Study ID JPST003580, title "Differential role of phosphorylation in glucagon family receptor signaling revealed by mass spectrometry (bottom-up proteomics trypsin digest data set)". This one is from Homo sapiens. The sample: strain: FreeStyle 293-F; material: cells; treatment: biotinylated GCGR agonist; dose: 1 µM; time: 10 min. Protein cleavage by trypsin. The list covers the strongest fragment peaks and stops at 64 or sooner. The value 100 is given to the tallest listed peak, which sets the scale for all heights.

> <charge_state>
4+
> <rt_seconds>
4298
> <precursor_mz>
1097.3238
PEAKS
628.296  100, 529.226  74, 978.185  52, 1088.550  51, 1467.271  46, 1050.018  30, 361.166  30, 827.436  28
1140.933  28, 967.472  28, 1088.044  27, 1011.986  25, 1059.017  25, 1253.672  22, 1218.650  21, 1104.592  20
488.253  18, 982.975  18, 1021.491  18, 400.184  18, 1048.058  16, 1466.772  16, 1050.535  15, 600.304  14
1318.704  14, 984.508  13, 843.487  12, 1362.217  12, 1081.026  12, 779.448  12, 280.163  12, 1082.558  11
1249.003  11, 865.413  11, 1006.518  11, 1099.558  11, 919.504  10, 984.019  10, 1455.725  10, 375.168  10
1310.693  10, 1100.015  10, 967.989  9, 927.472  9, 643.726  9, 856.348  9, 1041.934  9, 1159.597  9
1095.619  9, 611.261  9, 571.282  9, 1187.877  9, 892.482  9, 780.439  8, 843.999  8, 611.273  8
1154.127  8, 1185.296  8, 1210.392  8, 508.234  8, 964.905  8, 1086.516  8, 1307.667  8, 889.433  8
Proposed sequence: (cam)-AAAEEVPIEPYNIPLSQAEVIQEGSDVTLVAWGTQVHVIR, 0.40
Measured neutral mass: 4385.266 Da
Peak identities:
1095.619: y9
919.504: y17^2+
984.019: y18^2+
1048.058: y19^2+
1104.592: y20^2+
1154.127: y21^2+
1218.650: y22^2+
1466.772: y27^2+
978.185: y27^3+
1253.672: y34^3+
400.184: b4
529.226: b5
628.296: b6
967.472: b9
600.304: a6
375.168: internal PYN
488.253: internal PYNI
1467.271: y27^2+ isotope